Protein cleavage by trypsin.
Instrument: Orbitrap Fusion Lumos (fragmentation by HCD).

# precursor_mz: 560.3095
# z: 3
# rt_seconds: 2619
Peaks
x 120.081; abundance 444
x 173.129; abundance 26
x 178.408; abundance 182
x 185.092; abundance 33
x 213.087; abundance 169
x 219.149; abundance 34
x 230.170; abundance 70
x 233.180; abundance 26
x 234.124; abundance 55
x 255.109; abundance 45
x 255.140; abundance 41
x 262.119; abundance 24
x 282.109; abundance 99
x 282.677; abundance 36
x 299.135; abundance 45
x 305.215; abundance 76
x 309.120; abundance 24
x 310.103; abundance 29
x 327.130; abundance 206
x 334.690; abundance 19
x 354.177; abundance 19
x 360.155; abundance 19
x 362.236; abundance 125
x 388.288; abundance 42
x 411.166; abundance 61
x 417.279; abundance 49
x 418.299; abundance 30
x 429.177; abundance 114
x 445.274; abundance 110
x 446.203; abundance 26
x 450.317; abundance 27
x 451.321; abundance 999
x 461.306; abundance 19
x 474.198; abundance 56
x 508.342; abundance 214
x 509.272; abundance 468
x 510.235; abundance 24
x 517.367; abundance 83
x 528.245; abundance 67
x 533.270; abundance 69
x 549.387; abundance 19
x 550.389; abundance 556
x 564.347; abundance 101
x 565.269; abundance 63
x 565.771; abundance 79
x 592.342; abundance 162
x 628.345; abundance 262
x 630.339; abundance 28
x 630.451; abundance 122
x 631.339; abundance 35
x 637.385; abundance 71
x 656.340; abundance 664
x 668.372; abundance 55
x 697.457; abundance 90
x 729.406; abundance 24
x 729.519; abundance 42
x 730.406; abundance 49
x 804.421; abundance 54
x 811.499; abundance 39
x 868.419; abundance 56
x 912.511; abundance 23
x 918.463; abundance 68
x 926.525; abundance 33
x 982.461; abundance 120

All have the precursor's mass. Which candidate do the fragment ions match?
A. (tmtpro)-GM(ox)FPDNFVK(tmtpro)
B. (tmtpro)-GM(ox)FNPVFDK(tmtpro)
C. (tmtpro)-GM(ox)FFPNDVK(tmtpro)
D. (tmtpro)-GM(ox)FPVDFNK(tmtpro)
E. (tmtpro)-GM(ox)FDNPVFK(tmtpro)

Pick A, (tmtpro)-GM(ox)FPDNFVK(tmtpro). Ion matches (b and y): 10 for A, 4 for B, 5 for C, 5 for D and 6 for E.

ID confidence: very strong
Marked peaks:
* 120.081 = immonium F
* 185.092 = internal-PD-CO
* 213.087 = internal-PD
* 234.124 = internal-NF-CO
* 262.119 = internal-NF
* 305.215 = whole tag
* 327.130 = internal-PDN
* 360.155 = internal-FPD
* 362.236 = b1+
* 445.274 = b2-CH4SO+
* 451.321 = y1+
* 474.198 = internal-FPDN
* 509.272 = b2+
* 550.389 = y2+
* 592.342 = b3-CH4SO+
* 628.345 = a3+
* 656.340 = b3+
* 697.457 = y3+
* 804.421 = b5-CH4SO+
* 811.499 = y4+
* 868.419 = b5+
* 918.463 = b6-CH4SO+
* 926.525 = y5+
* 982.461 = b6+